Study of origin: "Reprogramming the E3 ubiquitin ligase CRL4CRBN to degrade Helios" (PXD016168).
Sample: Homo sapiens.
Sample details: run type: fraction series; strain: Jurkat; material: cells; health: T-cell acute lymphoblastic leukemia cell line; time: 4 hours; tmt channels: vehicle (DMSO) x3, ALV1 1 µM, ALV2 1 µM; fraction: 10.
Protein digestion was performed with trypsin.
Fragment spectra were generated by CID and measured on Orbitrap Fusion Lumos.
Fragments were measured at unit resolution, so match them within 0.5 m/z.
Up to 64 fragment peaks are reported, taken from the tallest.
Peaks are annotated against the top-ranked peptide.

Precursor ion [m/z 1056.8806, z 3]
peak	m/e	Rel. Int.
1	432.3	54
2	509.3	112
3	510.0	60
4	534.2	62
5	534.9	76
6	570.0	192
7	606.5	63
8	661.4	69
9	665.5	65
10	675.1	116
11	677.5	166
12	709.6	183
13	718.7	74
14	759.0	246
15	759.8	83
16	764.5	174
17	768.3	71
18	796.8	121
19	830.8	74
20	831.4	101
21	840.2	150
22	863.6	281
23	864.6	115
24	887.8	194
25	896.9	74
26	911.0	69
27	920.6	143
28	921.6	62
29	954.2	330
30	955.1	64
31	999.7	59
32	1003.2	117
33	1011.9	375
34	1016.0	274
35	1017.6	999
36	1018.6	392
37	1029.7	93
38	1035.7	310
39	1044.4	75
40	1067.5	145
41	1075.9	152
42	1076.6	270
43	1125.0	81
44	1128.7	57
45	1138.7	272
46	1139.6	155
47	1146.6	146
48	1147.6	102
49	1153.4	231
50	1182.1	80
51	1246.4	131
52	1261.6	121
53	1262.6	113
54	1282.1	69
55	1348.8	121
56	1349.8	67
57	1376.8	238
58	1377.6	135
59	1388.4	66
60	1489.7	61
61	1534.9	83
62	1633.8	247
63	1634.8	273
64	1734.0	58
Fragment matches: none
Candidate: no confident match
Neutral mass: 3167.620 Da